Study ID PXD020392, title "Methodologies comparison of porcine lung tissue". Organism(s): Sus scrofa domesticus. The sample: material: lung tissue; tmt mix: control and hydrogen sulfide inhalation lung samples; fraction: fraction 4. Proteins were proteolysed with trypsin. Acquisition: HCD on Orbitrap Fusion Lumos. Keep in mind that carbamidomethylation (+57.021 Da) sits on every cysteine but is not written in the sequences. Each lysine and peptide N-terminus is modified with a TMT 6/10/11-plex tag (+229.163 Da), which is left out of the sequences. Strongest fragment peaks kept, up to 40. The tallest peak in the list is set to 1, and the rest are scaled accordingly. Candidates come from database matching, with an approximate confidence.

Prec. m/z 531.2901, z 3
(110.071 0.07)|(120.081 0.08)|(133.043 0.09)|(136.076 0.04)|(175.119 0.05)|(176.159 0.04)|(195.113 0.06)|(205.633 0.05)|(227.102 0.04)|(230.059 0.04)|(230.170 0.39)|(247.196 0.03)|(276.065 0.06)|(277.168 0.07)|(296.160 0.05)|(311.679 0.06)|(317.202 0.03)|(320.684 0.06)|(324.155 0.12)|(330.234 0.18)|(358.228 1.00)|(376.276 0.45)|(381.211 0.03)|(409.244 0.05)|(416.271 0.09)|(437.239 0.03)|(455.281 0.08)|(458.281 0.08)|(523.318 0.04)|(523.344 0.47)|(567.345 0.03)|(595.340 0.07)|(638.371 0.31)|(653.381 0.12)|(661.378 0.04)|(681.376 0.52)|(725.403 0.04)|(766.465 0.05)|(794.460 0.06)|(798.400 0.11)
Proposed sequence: QPPELCDFK
ID confidence: 99%
Runners-up: none close
Modified residues: only the fixed ones
Elemental formula: C66[13C]8H116N14[15N]2O20S
Matched intensity: 80%
Neutral mass: 1590.848 Da
Order not fixed by the main ion series: P3-E4
Peak identities: immonium F at 120.081; immonium C(cam) at 133.043; int PP at 195.113; int PE at 227.102; intact tag at 230.170; int CD at 276.065; int PPE at 324.155; a(1) at 330.234; b(1) at 358.228; y(1) at 376.276; int PPEL at 437.239; b(2) at 455.281; y(2) at 523.344; y(3) at 638.371; a(4) at 653.381; b(4) at 681.376; a(5) at 766.465; b(5) at 794.460; y(4) at 798.400